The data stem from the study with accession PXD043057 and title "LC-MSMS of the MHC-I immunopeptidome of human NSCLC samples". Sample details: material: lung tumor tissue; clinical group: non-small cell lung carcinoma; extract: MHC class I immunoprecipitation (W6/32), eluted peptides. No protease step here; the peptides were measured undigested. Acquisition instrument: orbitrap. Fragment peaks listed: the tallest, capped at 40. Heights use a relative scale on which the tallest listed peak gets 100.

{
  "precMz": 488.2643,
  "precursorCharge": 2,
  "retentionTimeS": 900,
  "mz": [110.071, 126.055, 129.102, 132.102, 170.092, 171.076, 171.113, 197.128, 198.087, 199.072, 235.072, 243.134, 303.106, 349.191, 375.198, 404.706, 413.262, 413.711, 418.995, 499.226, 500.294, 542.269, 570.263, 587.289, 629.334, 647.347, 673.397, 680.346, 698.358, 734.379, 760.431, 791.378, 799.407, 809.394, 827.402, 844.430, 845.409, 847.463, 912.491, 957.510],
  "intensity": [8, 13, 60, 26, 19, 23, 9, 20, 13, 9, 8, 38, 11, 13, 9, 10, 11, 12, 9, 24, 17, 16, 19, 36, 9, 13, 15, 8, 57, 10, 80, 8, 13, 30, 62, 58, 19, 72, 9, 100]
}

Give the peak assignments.
132.102 (y1 +L); 673.397 (y6); 760.431 (y7 +S); 847.463 (y8 +S); 587.289 (b6); 844.430 (b8 +KE); 243.134 (y2-H2O); 198.087 (b2-H2O); 199.072 (b2-NH3); 499.226 (b5-NH3); 570.263 (b6-NH3); 698.358 (b7-NH3); 349.191 (b7-H2O 2+); 827.402 (b8-NH3); 413.711 (b8-H2O 2+); 413.262 (int. GRAK)

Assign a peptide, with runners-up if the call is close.
QSSGRAKEL
Est. probability: 99%

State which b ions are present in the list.
b6 and b8.

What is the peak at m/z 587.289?
The ion observed at m/z 587.289 is b6. It represents the first 6 residues (QSSGRA), charge 1+.

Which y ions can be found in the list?
y1, y6, y7 and y8.

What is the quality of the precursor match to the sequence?
m/z calculated: 488.2645. Resulting error: -0.5 ppm.